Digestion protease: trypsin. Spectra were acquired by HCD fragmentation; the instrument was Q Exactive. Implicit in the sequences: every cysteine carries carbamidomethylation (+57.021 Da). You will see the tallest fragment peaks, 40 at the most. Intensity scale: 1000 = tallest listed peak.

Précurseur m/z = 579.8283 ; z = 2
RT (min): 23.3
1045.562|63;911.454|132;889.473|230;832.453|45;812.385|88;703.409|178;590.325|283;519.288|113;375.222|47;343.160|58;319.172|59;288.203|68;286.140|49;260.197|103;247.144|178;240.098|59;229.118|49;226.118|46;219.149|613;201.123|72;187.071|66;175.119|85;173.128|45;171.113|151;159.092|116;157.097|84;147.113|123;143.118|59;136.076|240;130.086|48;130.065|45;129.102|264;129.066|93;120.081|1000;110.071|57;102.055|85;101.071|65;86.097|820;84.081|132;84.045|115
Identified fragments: 175.119 (y1), 319.172 (y3), 519.288 (y5), 590.325 (y6), 703.409 (y7), 832.453 (y8), 889.473 (y9), 1045.562 (y11), 171.113 (b2), 143.118 (a2), 286.140 (int VGE), 343.160 (int GVGE), 84.045 (imm(E-H2O)), 86.097 (imm(L/I)), 102.055 (imm(E))
Candidates:
1. IGVGEIASISGR	low, 50%
2. LGVGEIASLSGR	low, 50%
The I/L forms fit the peaks equally well.